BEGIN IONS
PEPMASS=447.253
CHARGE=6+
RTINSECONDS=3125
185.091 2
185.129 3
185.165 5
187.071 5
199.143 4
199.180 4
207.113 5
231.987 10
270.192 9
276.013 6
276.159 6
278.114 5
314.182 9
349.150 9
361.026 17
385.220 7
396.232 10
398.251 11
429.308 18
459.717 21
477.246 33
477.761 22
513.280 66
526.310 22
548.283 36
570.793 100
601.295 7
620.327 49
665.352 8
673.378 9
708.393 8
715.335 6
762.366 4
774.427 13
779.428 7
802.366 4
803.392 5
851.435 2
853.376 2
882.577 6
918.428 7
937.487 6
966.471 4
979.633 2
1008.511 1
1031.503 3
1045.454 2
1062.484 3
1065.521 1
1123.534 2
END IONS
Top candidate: RLDSENSPYLNLPISPPAKKPLTK (90%)
Mods: none
Elemental formula: C121H200N32O36
Theoretical neutral mass: 2677.4803 Da
Bond coverage: 8 of 23
From protein: Steroid hormone receptor ERR2 (Esrrb, Q61539)
Measured neutral mass: 2677.474 Da
Residues the ladder does not order: R1-L2, S4-E5, P8-Y9, L10-S15, P17-K24
Explained peaks:
  270.192 b2
  385.220 b3
  601.295 b5
  715.335 b6
  802.366 b7
  882.577 y8
  979.633 y9
  1045.454 b9-NH3
  1062.484 b9
Probably co-isolated: RLQQFLEFKE (3+), giving b3 398.251, b4 526.310, y5 665.352, b5 673.378

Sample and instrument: Species sampled: Mus musculus. Conditions of this sample: material: nuclear extract; extract: GFP-trap immunoprecipitate. Protease used: trypsin. Instrument = Q Exactive HF-X; fragmentation = HCD.